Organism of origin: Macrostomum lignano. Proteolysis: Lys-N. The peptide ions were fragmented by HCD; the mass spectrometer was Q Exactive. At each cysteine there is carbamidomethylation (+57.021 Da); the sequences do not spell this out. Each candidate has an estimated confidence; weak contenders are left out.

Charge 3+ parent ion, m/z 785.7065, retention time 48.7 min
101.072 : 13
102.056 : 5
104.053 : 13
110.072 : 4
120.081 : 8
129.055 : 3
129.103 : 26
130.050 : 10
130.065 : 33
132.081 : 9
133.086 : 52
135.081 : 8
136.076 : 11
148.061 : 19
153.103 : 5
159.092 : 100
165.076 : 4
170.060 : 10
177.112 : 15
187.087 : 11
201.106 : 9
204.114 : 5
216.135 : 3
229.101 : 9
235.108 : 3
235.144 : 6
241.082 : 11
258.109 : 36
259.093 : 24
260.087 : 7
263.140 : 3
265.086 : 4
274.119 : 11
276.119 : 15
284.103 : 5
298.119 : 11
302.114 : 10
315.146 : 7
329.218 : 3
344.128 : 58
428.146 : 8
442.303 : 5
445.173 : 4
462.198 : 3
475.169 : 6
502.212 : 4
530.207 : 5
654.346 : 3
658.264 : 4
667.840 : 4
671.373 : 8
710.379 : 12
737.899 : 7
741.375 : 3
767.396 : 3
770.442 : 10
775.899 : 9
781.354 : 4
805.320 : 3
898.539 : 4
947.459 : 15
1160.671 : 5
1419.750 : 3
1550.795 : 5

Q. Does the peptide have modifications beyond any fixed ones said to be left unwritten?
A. No, nothing to report.

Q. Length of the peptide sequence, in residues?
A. Peptide length = 20 residues.

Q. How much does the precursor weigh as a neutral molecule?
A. 2354.098 Da. Working: subtract the proton mass 1.00728 from the m/z, then multiply by 3.

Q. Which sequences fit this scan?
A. KSLLNDVKYVSGDMPMDWQE
How sure: 0.99

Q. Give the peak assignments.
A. 101.072: imm. Q, 102.056: imm. E, 104.053: imm. M, 130.050: y1-H2O, 136.076: imm. Y, 148.061: y1, 159.092: imm. W, 201.106: int(MP-CO), 216.135: b2, 229.101: int(MP), 235.144: int(YV-CO), 258.109: y2-H2O, 259.093: y2-NH3, 260.087: int(SGD), 263.140: int(YV), 274.119: int(DW-CO), 276.119: y2, 302.114: int(DW), 315.146: int(WQ), 329.218: b3, 344.128: int(DMP), 442.303: b4, 445.173: y3-NH3, 462.198: y3, 475.169: int(DMPM), 530.207: int(PMDW), 654.346: b6-NH3, 658.264: int(PMDWQ), 671.373: b6, 710.379: b13^2+, 770.442: b7, 775.899: b14^2+, 805.320: y6, 898.539: b8, 947.459: b17^2+, 1160.671: b10, 1419.750: b13, 1550.795: b14

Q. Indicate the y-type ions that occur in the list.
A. y1, y2, y3 and y6.

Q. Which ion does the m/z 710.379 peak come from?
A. m/z 710.379 is b13^2+: the first 13 residues (KSLLNDVKYVSGD), charge 2+.